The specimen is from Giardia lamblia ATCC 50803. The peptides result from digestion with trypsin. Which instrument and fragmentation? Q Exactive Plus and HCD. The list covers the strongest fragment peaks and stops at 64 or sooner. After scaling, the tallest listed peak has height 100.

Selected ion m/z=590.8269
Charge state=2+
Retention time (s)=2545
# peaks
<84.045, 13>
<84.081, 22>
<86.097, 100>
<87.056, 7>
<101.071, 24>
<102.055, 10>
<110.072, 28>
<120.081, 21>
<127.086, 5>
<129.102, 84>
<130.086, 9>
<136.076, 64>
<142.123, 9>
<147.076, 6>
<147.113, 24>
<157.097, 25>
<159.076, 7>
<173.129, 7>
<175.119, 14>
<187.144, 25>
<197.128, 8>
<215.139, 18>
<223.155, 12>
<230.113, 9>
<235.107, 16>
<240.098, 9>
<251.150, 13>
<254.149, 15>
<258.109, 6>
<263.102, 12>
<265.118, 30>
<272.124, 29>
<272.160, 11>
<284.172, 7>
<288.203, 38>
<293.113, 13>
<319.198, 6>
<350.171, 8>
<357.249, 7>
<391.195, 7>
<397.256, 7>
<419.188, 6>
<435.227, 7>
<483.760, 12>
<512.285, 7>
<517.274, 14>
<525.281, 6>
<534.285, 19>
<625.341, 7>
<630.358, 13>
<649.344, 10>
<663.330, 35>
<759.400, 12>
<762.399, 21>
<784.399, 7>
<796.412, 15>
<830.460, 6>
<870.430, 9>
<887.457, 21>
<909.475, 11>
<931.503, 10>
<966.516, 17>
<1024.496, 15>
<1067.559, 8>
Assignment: ITGLFHDLHK (0.99)
Modified residues: none; Chemical formula: C55H85N15O14; Precursor error: -0.7 ppm; Explained intensity: 45%; Cleavages seen: 9 of 9; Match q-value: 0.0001; Protein match: Alpha-11 giardin (GL50803_0017153, E2RTU4); Taxon: Giardia intestinalis
Peak annotations:
K-NH3 immonium: 84.08
L/I immonium: 86.10
H immonium: 110.07
F immonium: 120.08
y1-H2O: 129.10
y1-NH3: 130.09
y1: 147.11
a2: 187.14
b2-H2O: 197.13
b2: 215.14
b3-H2O: 254.15
b3: 272.16
y2: 284.17
y3: 397.26
y8++: 483.76
y4: 512.29
y9-H2O++: 525.28
y9++: 534.29
y5: 649.34
b7: 784.40
y6: 796.41
y8: 966.52
y9: 1067.56
Probable co-eluting peptide: GVDFVSEQTAK (2+), giving b2 157.10, b3 272.12, y3 319.20, y6 663.33, y7 762.40, y9 1024.50